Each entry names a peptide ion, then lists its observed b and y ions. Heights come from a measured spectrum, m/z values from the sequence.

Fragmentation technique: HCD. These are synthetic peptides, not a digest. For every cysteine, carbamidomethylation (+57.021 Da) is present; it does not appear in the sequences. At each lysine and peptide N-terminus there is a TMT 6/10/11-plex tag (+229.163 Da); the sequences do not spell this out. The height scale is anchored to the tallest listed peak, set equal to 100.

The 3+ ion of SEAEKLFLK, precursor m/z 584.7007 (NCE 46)
317.202 44 b1
376.276 100 y1
446.245 82 b2
489.360 58 y2
502.295 43 b5^2
517.282 49 b3
553.889 7 y5^2
558.837 27 b6^2
632.371 16 b7^2
636.428 55 y3
646.325 74 b4
653.929 7 y7^2
688.913 4 b8^2
718.450 2 y8^2
749.512 30 y4
1003.582 5 b5
1116.667 1 b6
1263.735 1 b7

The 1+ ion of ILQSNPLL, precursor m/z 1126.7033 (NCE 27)
342.239 5 y3
343.254 16 b1
456.282 2 y4
456.338 21 b2
584.397 35 b3
671.429 27 b4
784.456 9 y7
785.472 100 b5
882.525 9 b6
995.609 33 b7

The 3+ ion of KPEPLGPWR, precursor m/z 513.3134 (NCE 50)
175.119 100 y1
294.218 33 b1^2
342.744 5 b2^2
361.198 6 y2
407.265 80 b3^2
455.792 37 b4^2
458.251 14 y3
476.256 3 y8^2
512.334 16 b5^2
515.273 34 y4
540.845 9 b6^2
587.428 21 b1
628.357 13 y5
725.409 65 y6
813.523 7 b3
854.452 4 y7
951.505 30 y8

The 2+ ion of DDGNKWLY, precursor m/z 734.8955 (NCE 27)
345.197 11 b1
460.224 34 b2
494.777 17 b5^2
517.246 2 b3
587.816 51 b6^2
631.289 3 b4
644.359 100 b7^2
838.502 5 y4
952.545 2 y5
988.546 2 b5
1009.567 32 y6
1124.594 12 y7

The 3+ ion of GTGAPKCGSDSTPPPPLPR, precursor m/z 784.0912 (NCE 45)
175.119 52 y1
272.172 56 y2
287.192 32 b1
290.184 8 y5^2
338.711 5 y6^2
385.256 4 y3
388.239 22 b2
445.261 61 b3
482.309 28 y4
485.808 35 b6^2
516.298 93 b4
565.823 12 b7^2
579.361 47 y5
582.306 3 y11^2
594.334 11 b8^2
613.351 5 b5
637.850 10 b9^2
676.414 44 y6
695.363 81 b10^2
738.880 24 b11^2
773.467 100 y7
789.403 33 b12^2
917.988 6 y15^2
961.547 58 y9
1032.541 5 y18^2
1076.573 8 y10
1163.605 7 y11
1220.627 13 y12
1380.658 13 y13